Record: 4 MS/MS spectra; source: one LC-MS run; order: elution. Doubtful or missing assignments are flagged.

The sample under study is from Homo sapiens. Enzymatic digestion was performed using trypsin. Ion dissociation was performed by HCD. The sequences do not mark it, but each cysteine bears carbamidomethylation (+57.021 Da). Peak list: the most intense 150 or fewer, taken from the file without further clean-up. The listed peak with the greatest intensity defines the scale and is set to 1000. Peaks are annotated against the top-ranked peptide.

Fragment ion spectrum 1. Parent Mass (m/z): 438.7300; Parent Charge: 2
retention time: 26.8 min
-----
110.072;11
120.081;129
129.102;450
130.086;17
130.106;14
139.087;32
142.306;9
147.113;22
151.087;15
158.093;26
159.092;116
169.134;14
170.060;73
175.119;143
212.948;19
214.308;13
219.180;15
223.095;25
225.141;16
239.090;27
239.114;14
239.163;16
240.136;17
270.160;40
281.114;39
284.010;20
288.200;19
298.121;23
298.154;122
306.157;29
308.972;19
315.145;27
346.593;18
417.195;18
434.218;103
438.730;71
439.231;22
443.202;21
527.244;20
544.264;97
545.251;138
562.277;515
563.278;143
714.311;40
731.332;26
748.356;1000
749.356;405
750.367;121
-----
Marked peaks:
175.12  y_1
306.16  y_2
434.22  y_3
562.28  y_4
748.36  y_5
158.09  y_1-17
417.20  y_3-17
544.26  y_4-18
545.25  y_4-17
731.33  y_5-17
298.15  b_2-17
438.73  precursor^2+
315.15  internal-WQ
443.20  internal-WQQ
159.09  imm W
439.23  precursor^2+ iso1
563.28  y_4 iso1
749.36  y_5 iso1
Best hit: KWQQMR
Certainty: 99%
Modifications: none
Mass error: +2.1 ppm
Matched intensity: 70%
From protein: Cytochrome P450 4V2 (CYP4V2, Q6ZWL3)
Protein's organism: Homo sapiens

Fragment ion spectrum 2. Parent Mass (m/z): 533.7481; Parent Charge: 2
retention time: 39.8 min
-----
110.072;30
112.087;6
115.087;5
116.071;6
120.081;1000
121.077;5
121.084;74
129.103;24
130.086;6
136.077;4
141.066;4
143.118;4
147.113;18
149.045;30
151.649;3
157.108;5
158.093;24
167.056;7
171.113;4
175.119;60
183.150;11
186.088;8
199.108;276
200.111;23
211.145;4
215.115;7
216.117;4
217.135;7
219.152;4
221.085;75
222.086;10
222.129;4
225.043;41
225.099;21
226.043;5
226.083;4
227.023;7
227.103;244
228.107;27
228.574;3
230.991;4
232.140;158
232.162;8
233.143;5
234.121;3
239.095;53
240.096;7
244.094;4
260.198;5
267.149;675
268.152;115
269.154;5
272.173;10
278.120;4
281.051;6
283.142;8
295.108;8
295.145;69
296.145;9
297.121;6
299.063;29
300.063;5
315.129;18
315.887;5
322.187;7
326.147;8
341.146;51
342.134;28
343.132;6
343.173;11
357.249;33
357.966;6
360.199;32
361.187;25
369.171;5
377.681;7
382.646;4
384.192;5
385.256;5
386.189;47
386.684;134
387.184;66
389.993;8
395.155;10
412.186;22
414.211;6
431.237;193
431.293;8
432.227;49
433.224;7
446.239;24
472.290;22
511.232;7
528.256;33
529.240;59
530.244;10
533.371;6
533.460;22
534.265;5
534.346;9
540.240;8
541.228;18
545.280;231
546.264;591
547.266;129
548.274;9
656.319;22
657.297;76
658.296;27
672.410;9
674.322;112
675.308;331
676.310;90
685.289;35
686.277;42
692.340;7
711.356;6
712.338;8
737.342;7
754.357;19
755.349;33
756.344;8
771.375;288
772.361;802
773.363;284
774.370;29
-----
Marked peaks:
175.12  y_1
232.14  y_2
360.20  y_3
431.24  y_4
546.26  y_5
675.31  y_6
772.36  y_7
386.68  y_7^2+
295.15  b_2
157.11  y_1-18
158.09  y_1-17
215.12  y_2-17
343.17  y_3-17
414.21  y_4-17
529.24  y_5-17
657.30  y_6-18
754.36  y_7-18
377.68  y_7-18^2+
267.15  a_2
186.09  internal-QG
199.11  internal-PE-28
227.10  internal-PE
315.13  internal-N[+0.9840]AQ
541.23  internal-PEN[+0.9840]AQ
112.09  imm R-17
120.08  imm F
121.08  imm F iso1
200.11  internal-PE-28 iso1
228.11  internal-PE iso1
233.14  y_2 iso1
268.15  a_2 iso1
269.15  a_2 iso2
387.18  y_7^2+ iso1
530.24  y_5-17 iso1
547.27  y_5 iso1
548.27  y_5 iso2
658.30  y_6-18 iso1
676.31  y_6 iso1
773.36  y_7 iso1
774.37  y_7 iso2
Best hit: FFPEN[+0.9840]AQGR
Certainty: 80%
Other possibilities: FFPENAQ[+0.9840]GR [10%]
Localization is not certain.
From protein: Cytochrome P450 4V2 (CYP4V2, Q6ZWL3)
Protein's organism: Homo sapiens

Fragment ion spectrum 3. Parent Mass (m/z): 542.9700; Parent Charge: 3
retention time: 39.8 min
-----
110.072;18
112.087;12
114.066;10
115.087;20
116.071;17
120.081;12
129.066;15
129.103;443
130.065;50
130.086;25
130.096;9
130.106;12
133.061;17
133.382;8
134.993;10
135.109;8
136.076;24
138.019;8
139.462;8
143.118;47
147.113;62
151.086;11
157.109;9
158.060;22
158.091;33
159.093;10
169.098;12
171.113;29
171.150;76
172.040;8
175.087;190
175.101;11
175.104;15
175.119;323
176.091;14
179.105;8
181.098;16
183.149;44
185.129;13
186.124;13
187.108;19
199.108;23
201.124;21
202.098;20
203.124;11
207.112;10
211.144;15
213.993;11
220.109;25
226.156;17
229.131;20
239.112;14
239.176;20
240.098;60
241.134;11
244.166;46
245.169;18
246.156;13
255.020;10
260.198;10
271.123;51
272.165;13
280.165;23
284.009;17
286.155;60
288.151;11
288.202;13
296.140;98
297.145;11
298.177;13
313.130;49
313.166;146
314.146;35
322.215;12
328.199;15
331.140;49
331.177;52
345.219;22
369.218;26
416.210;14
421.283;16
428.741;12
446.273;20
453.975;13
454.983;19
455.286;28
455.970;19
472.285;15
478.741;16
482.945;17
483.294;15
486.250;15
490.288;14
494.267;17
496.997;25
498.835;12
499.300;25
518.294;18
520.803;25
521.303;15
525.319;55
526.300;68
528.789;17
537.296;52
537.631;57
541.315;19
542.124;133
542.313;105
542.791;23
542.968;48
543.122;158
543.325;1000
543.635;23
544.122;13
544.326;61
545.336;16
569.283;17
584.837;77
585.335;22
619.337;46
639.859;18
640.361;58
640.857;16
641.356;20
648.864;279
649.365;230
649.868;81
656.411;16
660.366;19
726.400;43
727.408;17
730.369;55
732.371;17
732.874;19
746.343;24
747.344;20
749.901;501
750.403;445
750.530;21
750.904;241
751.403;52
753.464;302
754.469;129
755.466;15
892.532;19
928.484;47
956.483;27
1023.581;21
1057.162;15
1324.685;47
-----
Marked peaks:
175.12  y_1
246.16  y_2
446.27  y_4
272.17  y_5^2+
656.41  y_6
753.46  y_7
455.29  y_8^2+
520.80  y_9^2+
584.84  y_10^2+
648.86  y_11^2+
749.90  y_12^2+
331.18  b_2
486.25  b_7^2+
157.11  y_1-18
158.09  y_1-17
229.13  y_2-17
328.20  y_3-17
525.32  y_5-18
526.30  y_5-17
892.53  y_8-17
1023.58  y_9-17
639.86  y_11-18^2+
313.17  b_2-18
314.15  b_2-17
569.28  b_4-18
537.30  precursor-17^3+
542.97  precursor^3+
143.12  internal-VA-28
171.11  internal-VA
181.10  internal-PT-18
183.15  internal-PI-28
199.11  internal-PT
201.12  internal-TV
211.14  internal-PI
280.17  internal-PTV-18
288.15  internal-MR
298.18  internal-PTV
331.14  internal-W[+15.9949]Q
416.21  internal-QMR
112.09  imm R-17
159.09  y_1-17 iso1
521.30  y_9^2+ iso1
537.63  precursor-17^3+ iso1
585.34  y_10^2+ iso1
649.37  y_11^2+ iso1
649.87  y_11^2+ iso2
750.40  y_12^2+ iso1
750.90  y_12^2+ iso2
751.40  y_12^2+ iso3
754.47  y_7 iso1
755.47  y_7 iso2
Best hit: KW[+15.9949]QQMRPIPTVAR
Certainty: 99%
Modifications: oxidation on W2
Mass error: +3.5 ppm
Matched intensity: 48%
From protein: Cytochrome P450 4V2 (CYP4V2, Q6ZWL3)
Protein's organism: Homo sapiens

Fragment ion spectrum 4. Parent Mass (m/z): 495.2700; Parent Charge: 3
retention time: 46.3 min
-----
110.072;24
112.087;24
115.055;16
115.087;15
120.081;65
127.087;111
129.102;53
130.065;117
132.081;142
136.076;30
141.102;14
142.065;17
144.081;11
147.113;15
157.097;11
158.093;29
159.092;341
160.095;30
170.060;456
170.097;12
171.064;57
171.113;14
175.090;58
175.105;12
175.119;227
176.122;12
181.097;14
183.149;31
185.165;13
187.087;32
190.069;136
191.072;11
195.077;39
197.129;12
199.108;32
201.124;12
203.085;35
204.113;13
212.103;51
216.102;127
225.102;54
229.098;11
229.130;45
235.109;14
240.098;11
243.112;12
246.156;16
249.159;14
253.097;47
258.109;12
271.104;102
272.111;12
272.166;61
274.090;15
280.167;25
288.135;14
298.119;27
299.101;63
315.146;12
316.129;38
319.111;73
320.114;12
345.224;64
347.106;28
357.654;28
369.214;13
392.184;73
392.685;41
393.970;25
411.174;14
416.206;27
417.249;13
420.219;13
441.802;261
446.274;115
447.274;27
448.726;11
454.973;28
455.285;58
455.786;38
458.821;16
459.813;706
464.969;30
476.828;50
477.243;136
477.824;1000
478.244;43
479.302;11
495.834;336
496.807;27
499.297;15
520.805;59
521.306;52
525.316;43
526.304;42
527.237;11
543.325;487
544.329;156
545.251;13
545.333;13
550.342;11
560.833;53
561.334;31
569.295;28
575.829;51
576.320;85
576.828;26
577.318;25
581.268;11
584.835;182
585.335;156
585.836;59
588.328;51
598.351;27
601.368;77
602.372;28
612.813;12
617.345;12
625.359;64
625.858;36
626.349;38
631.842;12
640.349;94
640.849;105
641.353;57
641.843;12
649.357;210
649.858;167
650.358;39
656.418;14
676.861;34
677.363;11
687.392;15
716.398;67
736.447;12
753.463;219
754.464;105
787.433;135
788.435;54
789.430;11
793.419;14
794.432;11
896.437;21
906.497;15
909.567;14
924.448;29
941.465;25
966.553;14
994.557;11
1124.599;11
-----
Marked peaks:
175.12  y_1
246.16  y_2
345.22  y_3
446.27  y_4
543.33  y_5
272.17  y_5^2+
753.46  y_7
909.57  y_8
455.29  y_8^2+
520.81  y_9^2+
584.84  y_10^2+
649.36  y_11^2+
316.13  b_2
941.47  b_7
158.09  y_1-17
229.13  y_2-17
525.32  y_5-18
526.30  y_5-17
575.83  y_10-18^2+
576.32  y_10-17^2+
640.35  y_11-18^2+
640.85  y_11-17^2+
298.12  b_2-18
299.10  b_2-17
357.65  b_5-17^2+
924.45  b_7-17
288.14  a_2
369.21  internal-PTVA
416.21  internal-QMR
545.25  internal-Q[+0.9840]QMR
112.09  imm R-17
159.09  imm W
160.10  imm W iso1
176.12  y_1 iso1
447.27  y_4 iso1
455.79  y_8^2+ iso1
521.31  y_9^2+ iso1
544.33  y_5 iso1
545.33  y_5 iso2
585.34  y_10^2+ iso1
585.84  y_10^2+ iso2
641.35  y_11-17^2+ iso1
649.86  y_11^2+ iso1
650.36  y_11^2+ iso2
754.46  y_7 iso1
Best hit: WQ[+0.9840]QMRPIPTVAR
Certainty: 90%
Modifications: deamidation on Q2
Mass error: +7.8 ppm
Matched intensity: 38%
From protein: Cytochrome P450 4V2 (CYP4V2, Q6ZWL3)
Protein's organism: Homo sapiens